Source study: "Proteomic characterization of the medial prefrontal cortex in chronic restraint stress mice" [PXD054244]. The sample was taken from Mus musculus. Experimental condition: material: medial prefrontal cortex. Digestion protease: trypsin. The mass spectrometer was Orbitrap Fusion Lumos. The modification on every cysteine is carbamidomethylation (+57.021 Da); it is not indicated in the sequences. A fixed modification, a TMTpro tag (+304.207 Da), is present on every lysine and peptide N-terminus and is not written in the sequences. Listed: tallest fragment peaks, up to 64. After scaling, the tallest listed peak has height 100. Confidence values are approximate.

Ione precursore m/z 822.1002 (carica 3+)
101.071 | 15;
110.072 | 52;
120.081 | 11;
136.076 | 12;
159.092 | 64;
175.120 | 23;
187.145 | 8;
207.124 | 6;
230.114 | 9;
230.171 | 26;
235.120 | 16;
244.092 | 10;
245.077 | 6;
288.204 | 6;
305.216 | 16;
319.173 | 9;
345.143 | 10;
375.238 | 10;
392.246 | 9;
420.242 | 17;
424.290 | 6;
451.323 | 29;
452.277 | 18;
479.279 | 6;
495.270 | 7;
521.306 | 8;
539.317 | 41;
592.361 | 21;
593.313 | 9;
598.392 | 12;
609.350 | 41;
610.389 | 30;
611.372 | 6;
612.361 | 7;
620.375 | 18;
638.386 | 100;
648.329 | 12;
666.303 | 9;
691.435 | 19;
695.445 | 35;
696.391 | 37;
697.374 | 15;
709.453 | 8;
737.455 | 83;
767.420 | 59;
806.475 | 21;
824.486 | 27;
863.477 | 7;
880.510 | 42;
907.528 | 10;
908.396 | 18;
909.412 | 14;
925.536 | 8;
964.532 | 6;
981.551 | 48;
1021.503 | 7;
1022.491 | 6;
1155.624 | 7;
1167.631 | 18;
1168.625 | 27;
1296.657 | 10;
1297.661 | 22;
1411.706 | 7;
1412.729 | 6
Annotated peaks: 175.12: y1, 288.20: y2, 375.24: y3, 609.35: y5, 767.42: y7, 880.51: y8, 981.55: y9, 1167.63: y10, 1411.71: y12, 539.32: b2, 638.39: b3, 737.46: b4, 824.49: b5, 925.54: b6, 1168.63: b8, 1297.66: b9, 495.27: y4-NH3, 863.48: y8-NH3, 964.53: y9-NH3, 521.31: b2-H2O, 620.38: b3-H2O, 806.48: b5-H2O, 907.53: b6-H2O, 424.29: a1, 610.39: a3, 207.12: internal PH-CO, 230.11: internal TQ, 235.12: internal PH, 244.09: internal QD, 245.08: internal DE, 345.14: internal TQD, 101.07: imm. Q, 110.07: imm. H, 120.08: imm. F, 159.09: imm. W, 305.22: cleaved tag
Best hit: FSVVSTQDEWTLASPHSLR - near certain, 99%
PTMs: only the fixed ones
Bonds covered: 15 of 18
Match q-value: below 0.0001
Source protein: Serine/threonine-protein kinase WNK2 (Wnk2, Q3UH66)